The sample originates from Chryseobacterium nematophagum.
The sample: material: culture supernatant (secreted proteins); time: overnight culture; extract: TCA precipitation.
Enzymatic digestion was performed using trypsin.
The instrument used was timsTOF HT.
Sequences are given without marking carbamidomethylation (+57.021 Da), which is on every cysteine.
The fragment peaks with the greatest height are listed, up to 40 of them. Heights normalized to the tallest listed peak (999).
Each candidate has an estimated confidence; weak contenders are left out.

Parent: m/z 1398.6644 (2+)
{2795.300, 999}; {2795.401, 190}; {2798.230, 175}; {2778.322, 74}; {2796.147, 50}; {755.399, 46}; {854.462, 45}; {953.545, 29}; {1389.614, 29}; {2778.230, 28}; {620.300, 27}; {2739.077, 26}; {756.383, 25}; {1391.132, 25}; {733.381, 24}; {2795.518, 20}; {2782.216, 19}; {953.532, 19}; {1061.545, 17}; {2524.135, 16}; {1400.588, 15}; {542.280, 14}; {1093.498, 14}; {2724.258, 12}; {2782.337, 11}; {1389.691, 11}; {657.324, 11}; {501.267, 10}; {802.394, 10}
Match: DALLENVVVNDGVSDYTDGSITENTR 90%
Mods: none | Formula: C116H186N32O48 | Precursor error: +1.6 ppm | Share of listed intensity explained: 10% | Bond coverage: 7 of 25 | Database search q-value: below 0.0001 | Protein: Phosphoenolpyruvate carboxykinase (ATP) (pckA, A0A3M7TBK3) | Position in protein: 302-327 | Species: Chryseobacterium nematophagum | Precursor neutral mass: 2795.314 Da | Order not shown by the fragments: D1-E5, N6-V7, N10-Y16, T17-S20, T22-R26
Annotation: y5 620.30 | y6 733.38 | y10 1093.50 | b5 542.28 | b7 755.40 | b8 854.46 | b9 953.53 | y7-18 802.39